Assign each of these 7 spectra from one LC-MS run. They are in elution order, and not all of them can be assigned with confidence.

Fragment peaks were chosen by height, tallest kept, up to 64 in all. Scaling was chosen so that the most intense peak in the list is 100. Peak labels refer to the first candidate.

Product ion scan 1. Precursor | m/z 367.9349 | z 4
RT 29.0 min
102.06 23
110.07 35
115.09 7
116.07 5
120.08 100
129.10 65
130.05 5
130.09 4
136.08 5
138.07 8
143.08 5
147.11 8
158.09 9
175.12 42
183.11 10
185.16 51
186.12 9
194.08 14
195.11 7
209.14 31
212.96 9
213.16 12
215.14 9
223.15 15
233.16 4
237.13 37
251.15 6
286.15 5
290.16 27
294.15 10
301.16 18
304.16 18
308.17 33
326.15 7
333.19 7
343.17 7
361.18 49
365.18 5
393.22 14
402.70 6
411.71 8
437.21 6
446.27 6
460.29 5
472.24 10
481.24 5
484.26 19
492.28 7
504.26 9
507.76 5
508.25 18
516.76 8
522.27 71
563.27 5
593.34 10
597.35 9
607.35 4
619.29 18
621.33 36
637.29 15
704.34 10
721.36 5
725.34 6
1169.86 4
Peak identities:
imm(F): 120.08
y3: 361.18
y1: 175.12
b2: 237.13
imm(H): 110.07
b3: 308.17
a2: 209.14
b3-H2O: 290.16
imm(E): 102.06
y4: 508.25
y2: 304.16
y5-H2O: 619.29
y5: 637.29
b7: 704.34
b9-H2O 2+: 472.24
y1-NH3: 158.09
internal GK: 186.12
y7 2+: 411.71
y9 2+: 516.76
y3-H2O: 343.17
b4: 437.21
y7-H2O 2+: 402.70
y2-H2O: 286.15
b9 2+: 481.24
y9-H2O 2+: 507.76
Match: HVAEN[Ammonia-loss]LGKEFGER - medium

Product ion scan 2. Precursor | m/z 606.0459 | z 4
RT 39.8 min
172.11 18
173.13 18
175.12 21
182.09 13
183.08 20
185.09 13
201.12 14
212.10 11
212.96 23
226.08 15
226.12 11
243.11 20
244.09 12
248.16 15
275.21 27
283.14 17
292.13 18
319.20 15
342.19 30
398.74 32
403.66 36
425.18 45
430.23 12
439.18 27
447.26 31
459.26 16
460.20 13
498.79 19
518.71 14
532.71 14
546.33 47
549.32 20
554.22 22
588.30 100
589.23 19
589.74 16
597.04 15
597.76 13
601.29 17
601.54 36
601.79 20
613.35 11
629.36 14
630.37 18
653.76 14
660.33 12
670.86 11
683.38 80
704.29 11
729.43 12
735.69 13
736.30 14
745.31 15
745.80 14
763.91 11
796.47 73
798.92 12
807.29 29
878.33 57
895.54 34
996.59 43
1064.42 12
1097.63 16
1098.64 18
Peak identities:
y6: 683.38
y7: 796.47
b9-NH3: 878.33
y5: 546.33
b5-H2O: 425.18
y9: 996.59
b8-H2O 2+: 403.66
prec-NH3 4+: 601.54
y8: 895.54
y7 2+: 398.74
y4: 447.26
y6 2+: 342.19
b8-NH3: 807.29
b9-H2O 2+: 439.18
b6-H2O: 554.22
y10 2+: 549.32
internal NQ: 243.11
b2-NH3: 183.08
prec-NH3 4+ 13C: 601.79
y9 2+: 498.79
b11-H2O 2+: 589.23
a2: 172.11
y10 13C: 1098.64
internal TV-CO: 173.13
prec-H2O 4+: 601.29
b11-NH3 2+: 589.74
y10: 1097.63
y2: 248.16
y3: 319.20
internal TV: 201.12
b10-NH3 2+: 532.71
b12-NH3 2+: 653.76
b2-H2O: 182.09
b10-NH3: 1064.42
y4-NH3: 430.23
internal GAD: 244.09
y14 2+: 798.92
b13-NH3 2+: 704.29
y11 2+: 613.35
Match: QAGADEHDAWNQTTVIHVQATK selected as M+1 - fairly high; QAGADEHDAWN[Deamidated]QTTVIHVQATK - very low
Elemental formula: C103H158N32O36 | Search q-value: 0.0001 | From protein: Acyl-coenzyme A oxidase (ACOX2, A0AAA9TCA5) | Order not shown by the fragments: Q1-D8, A9-N11, T21-K22

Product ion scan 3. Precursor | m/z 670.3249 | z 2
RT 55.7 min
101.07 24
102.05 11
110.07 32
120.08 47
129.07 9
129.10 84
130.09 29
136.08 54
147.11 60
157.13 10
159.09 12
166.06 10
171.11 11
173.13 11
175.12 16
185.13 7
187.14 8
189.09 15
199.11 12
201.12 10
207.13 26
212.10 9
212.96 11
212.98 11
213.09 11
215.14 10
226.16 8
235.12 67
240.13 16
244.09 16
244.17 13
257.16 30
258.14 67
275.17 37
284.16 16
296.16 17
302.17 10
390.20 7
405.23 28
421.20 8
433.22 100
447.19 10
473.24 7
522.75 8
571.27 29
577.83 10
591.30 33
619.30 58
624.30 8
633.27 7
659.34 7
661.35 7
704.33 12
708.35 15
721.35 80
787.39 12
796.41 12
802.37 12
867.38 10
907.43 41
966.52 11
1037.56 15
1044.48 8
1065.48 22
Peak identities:
b4: 433.22
y1-H2O: 129.10
y6: 721.35
internal PH: 235.12
y2-NH3: 258.14
y1: 147.11
b5: 619.30
imm(Y): 136.08
y7: 907.43
y2: 275.17
a5: 591.30
imm(H): 110.07
y2-H2O: 257.16
y1-NH3: 130.09
y9 2+: 571.27
a4: 405.23
internal PH-CO: 207.13
imm(Q): 101.07
b9: 1065.48
b3: 296.16
internal DQ: 244.09
b2: 199.11
y6-NH3: 704.33
b7: 787.39
imm(W): 159.09
a2: 171.11
internal PAYD: 447.19
y8 2+: 522.75
y5: 624.30
y8: 1044.48
internal PHW: 421.20
y3: 390.20
Match: [Formyl]-GLPHWPAYDQK - fairly high
Elemental formula: C63H86N16O17 | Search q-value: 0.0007 | From protein: Carboxylic ester hydrolase (BREH1, F6RL89) | Order not shown by the fragments: G1-L2

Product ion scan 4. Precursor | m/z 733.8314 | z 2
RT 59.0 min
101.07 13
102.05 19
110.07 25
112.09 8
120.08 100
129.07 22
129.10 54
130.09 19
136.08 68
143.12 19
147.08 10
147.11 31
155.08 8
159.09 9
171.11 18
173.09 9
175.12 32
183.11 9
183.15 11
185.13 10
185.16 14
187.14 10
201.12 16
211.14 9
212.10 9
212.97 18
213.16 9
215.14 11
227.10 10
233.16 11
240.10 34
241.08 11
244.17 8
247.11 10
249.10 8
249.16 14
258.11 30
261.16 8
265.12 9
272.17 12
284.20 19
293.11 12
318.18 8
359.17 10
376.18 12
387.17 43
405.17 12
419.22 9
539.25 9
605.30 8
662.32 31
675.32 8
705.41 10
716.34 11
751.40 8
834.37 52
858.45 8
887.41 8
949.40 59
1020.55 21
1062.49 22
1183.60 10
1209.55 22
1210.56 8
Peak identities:
imm(F): 120.08
y8: 949.40
y7: 834.37
b3-H2O: 387.17
b2-H2O: 240.10
y1: 175.12
y5: 662.32
b2: 258.11
y9: 1062.49
y10: 1209.55
a1: 102.05
imm(Q): 101.07
b3: 405.17
internal FLD: 376.18
internal FL-CO: 233.16
b2-NH3: 241.08
imm(W): 159.09
y3: 419.22
y2: 318.18
imm(R-NH3): 112.09
y4: 605.30
internal FL: 261.16
Match: EQFLDGDGWTE[Methyl]R - fairly high
Elemental formula: C64H91N17O23 | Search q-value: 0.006 | From protein: Calreticulin (CALR, P52193) | Order not shown by the fragments: E1-Q2, G6-D7

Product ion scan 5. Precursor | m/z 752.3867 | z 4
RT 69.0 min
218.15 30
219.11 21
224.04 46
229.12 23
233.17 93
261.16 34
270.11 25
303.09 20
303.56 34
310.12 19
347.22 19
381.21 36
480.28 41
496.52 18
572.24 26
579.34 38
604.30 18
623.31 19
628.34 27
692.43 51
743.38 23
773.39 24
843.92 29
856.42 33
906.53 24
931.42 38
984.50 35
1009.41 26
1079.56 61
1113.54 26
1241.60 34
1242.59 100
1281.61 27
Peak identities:
y6: 692.43
y4: 480.28
y3: 381.21
y2: 218.15
b5: 572.24
internal GPD: 270.11
y8: 906.53
b11 2+: 623.31
b3: 310.12
Match: GDHYVLNGNKFWITNGPDADVLVVYAK selected as M+1 - medium; GDHYVLNGNKFWITN[Deamidated]GPDADVLVVYAK - very low
From protein: Isovaleryl-CoA dehydrogenase, mitochondrial (IVD, Q3SZI8)

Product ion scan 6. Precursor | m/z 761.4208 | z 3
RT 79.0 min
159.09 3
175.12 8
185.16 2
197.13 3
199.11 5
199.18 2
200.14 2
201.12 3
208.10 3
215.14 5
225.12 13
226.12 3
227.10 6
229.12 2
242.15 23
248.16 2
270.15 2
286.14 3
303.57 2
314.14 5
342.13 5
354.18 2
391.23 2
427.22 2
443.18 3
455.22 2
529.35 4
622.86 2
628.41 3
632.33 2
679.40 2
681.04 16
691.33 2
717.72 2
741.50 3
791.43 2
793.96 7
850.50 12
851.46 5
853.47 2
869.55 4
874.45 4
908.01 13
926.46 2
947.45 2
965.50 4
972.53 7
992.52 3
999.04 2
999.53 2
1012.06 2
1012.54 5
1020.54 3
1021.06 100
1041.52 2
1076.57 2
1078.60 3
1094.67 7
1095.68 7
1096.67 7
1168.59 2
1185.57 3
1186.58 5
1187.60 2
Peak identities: no assignments
Match: unassigned

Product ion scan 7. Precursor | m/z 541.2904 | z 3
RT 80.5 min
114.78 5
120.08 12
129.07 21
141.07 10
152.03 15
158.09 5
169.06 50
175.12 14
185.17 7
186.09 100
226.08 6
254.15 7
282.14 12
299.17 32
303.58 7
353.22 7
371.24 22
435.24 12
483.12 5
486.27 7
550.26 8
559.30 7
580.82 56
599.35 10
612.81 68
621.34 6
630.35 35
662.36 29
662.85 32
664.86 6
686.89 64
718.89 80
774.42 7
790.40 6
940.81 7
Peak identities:
b2: 186.09
y12 2+: 718.89
y10 2+: 612.81
y12-CH4SO 2+: 686.89
y10-CH4SO 2+: 580.82
b2-NH3: 169.06
y11-CH4SO 2+: 630.35
y11 2+ 13C: 662.85
b3: 299.17
y11 2+: 662.36
y3-CH4SO: 371.24
y1: 175.12
b3-NH3: 282.14
y3: 435.24
y5-CH4SO: 599.35
y4: 550.26
y4-CH4SO: 486.27
a2: 158.09
Match: GQLVPLETVLDM[Oxidation]LR plus a sodium ion in place of a proton (+21.982 Da), site not determined - low

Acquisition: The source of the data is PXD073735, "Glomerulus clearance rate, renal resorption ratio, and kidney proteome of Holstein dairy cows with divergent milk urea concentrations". The sample was taken from Bos taurus. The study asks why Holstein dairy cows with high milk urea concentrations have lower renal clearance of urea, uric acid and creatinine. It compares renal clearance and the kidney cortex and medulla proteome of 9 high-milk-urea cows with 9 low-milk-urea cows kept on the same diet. Sample conditions: strain: German Holstein; material: kidney cortex and medulla; medium: total mixed ration, 15% crude protein. Digestion protease: trypsin. Recorded on Q Exactive HF.